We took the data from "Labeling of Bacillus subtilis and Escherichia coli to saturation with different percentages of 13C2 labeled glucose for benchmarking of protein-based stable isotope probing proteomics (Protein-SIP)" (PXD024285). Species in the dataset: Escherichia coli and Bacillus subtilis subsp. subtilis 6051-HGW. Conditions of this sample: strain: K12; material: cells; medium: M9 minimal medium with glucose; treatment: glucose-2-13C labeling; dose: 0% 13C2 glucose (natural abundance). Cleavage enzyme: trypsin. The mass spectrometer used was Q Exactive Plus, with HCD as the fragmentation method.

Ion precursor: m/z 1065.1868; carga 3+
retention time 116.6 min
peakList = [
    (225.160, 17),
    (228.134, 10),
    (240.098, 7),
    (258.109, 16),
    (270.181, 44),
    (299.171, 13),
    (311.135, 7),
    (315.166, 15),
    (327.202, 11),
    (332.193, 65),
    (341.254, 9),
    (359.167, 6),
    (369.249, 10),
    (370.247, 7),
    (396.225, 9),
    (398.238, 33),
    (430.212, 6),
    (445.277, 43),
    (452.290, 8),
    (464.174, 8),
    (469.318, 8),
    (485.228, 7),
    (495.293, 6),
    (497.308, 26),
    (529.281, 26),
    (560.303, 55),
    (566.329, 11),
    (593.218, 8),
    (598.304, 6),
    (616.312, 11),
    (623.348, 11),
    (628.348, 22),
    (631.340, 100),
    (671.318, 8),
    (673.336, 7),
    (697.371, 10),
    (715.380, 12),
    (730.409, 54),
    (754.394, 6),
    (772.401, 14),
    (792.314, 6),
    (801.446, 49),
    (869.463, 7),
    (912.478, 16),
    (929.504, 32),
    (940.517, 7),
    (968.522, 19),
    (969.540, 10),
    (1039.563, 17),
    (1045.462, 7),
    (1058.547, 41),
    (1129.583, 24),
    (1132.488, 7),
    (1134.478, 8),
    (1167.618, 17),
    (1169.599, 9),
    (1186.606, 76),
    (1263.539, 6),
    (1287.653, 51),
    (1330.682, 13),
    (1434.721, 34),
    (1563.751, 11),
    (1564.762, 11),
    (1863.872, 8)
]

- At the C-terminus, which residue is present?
  Lysine, K.

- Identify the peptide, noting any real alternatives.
  VAVVGAMSGPVAQYGDQEFTGAEQAVADINAK
Confidence: 99%

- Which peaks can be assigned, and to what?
  internal IN = 228.134, internal QE-H2O = 240.098, internal QE = 258.109, b3+ = 270.181, internal VAQ = 299.171, y3-NH3+ = 315.166, internal AVVG = 327.202, y3+ = 332.193, a4+ = 341.254, b4+ = 369.249, internal PVAQ = 396.225, y4+ = 445.277, internal QYGD = 464.174, b6+ = 497.308, y5+ = 560.303, internal PVAQYG = 616.312, b7+ = 628.348, y6+ = 631.340, b8-H2O+ = 697.371, b8+ = 715.380, y7+ = 730.409, b9-H2O+ = 754.394, b9+ = 772.401, y8+ = 801.446, y9-NH3+ = 912.478, y9+ = 929.504, b11+ = 968.522, b12+ = 1039.563, y10+ = 1058.547, y11+ = 1129.583, b13+ = 1167.618, y12+ = 1186.606, y13+ = 1287.653, b14+ = 1330.682, y14+ = 1434.721, y15+ = 1563.751, y15+ isotope = 1564.762, y18+ = 1863.872

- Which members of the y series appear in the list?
  y3, y4, y5, y6, y7, y8, y9, y10, y11, y12, y13, y14, y15 and y18.

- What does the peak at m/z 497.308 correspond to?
  m/z 497.308: b6+, the first 6 residues (VAVVGA), charge 1+.